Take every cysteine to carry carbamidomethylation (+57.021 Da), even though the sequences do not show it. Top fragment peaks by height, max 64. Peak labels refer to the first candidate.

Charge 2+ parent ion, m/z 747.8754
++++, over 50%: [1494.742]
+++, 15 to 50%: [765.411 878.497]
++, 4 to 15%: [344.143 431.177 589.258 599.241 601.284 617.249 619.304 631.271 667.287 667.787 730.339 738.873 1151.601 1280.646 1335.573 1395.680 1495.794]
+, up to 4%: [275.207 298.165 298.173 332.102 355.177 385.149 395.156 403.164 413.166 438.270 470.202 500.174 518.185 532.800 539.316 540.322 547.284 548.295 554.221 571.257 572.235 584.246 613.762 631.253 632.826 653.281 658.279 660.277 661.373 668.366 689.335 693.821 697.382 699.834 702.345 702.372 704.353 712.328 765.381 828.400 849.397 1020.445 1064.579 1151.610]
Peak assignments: 275.207 is y2 +KK; 438.270 is y3 +Y; 539.316 is y4 +T; 668.366 is y5 +E; 765.411 is y6 +P; 878.497 is y7 +L; 1064.579 is y8 +W; 532.800 is y8++; 1151.610 is y9 +S; 1280.646 is y10 +E; 1395.680 is y11 +D; 344.143 is b3 +VDE; 431.177 is b4 +S; 617.249 is b5 +W; 730.339 is b6 +L; 689.335 is y11-H2O++; 413.166 is b4-H2O; 599.241 is b5-H2O; 712.328 is b6-H2O; 589.258 is a5; 702.345 is a6; 738.873 is p-H2O++; 1494.742 is p; 385.149 is int. ESW-H2O; 403.164 is int. ESW; 518.185 is int. DESW; 619.304 is int. PETYK
Assignment: VDESWLPETYKK
P(correct): 0.99
Alternative assignments: none
Modified residues: none | Protein: Increased recombination centers protein 22 (IRC22, P40006) | Protein's organism: Saccharomyces cerevisiae

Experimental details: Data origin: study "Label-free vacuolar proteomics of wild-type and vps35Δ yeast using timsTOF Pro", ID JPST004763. Sampled organism(s): Saccharomyces cerevisiae. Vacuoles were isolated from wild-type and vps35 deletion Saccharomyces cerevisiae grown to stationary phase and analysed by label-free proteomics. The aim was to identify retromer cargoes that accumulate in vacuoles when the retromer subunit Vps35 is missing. Sample conditions: strain: BY4741; material: isolated vacuoles; genotype: vps35 deletion; time: stationary phase. The enzyme used for digestion was trypsin. Acquisition instrument: timsTOF Pro.